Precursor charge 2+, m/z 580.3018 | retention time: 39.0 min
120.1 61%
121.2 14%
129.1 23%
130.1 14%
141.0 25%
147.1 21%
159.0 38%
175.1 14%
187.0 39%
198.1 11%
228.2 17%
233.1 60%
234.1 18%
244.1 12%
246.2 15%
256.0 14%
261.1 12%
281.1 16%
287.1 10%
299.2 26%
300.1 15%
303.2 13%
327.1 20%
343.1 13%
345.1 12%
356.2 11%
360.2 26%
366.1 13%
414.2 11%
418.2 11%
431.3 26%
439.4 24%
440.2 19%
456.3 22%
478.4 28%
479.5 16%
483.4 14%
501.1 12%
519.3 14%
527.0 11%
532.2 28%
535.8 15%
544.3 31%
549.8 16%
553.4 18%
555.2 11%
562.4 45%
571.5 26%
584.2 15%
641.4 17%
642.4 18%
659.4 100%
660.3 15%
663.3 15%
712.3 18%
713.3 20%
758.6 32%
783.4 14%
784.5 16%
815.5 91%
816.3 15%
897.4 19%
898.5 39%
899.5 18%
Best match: ADGTGVDLANVK, very strong, 99%
Formula: C48H82N14O19
Theoretical neutral mass: 1158.5881 Da
Mass error: +0.8 ppm
Intensity explained: 43%
Backbone bonds with an ion: 10 of 11
Precursor neutral mass: 1158.589 Da
Peak annotations:
y1-H2O	129.1
y1	147.1
a2	159.0
b2	187.0
y2-H2O	228.2
b3	244.1
y2	246.2
b4-H2O	327.1
b4	345.1
y3	360.2
y4-NH3	414.2
y4	431.3
y5	544.3
prec-H2O^2	571.5
y6-H2O	641.4
y6-NH3	642.4
y6	659.4
y6 M+1	660.3
y7	758.6
y8	815.5
y8 M+1	816.3
b10-NH3	897.4

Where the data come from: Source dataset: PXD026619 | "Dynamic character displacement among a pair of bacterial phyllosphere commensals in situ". The study covers Rhizobium sp. Leaf68 and Sphingomonas sp. Leaf257. The peptides come from proteins digested with trypsin. Tandem mass spectra were obtained on Orbitrap Fusion by means of HCD fragmentation. Expect fragment mass errors of up to 0.5 m/z.